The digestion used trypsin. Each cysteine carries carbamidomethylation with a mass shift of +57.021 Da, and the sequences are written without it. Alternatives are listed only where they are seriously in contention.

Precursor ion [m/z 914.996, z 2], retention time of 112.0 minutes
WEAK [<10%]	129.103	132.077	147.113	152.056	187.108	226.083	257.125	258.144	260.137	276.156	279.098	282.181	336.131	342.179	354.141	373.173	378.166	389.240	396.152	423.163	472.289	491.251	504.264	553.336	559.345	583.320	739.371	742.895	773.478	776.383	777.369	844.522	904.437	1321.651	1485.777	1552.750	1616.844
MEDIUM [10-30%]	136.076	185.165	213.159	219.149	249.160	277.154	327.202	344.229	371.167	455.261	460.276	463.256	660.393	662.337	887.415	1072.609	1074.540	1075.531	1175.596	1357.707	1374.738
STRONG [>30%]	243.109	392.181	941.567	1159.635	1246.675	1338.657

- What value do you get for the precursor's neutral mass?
  Neutral mass: 1827.977 Da; formula: (m/z − 1.00728) × 2.

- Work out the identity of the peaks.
  147.113 [y1 +K], 276.156 [y2 +E], 389.240 [y3 +L], 460.276 [y4 +A], 559.345 [y5 +V], 660.393 [y6 +T], 773.478 [y7 +I], 844.522 [y8 +A], 941.567 [y9 +P], 1072.609 [y10 +M], 1159.635 [y11 +S], 1246.675 [y12 +S], 1374.738 [y13 +Q], 1616.844 [y15 +NQ], 213.159 [b2 +IV], 327.202 [b3 +N], 455.261 [b4 +Q], 583.320 [b5 +Q], 129.103 [y1-H2O], 258.144 [y2-H2O], 1357.707 [y13-NH3], 1485.777 [y14-NH3], 742.895 [y14-H2O^2], 739.371 [b7-H2O], 185.165 [a2], 243.109 [internal NQ], 257.125 [internal QQ], 282.181 [internal PAI], 342.179 [internal VNQ], 371.167 [internal NQQ], 553.336 [internal PAITVA]

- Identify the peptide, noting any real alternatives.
  1. IVNQQSSMPAITVALEK (firm)

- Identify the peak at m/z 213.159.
  What appears at m/z 213.159 is b2, namely the first 2 residues (IV), charge 1+.

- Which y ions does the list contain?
  y1, y2, y3, y4, y5, y6, y7, y8, y9, y10, y11, y12, y13 and y15.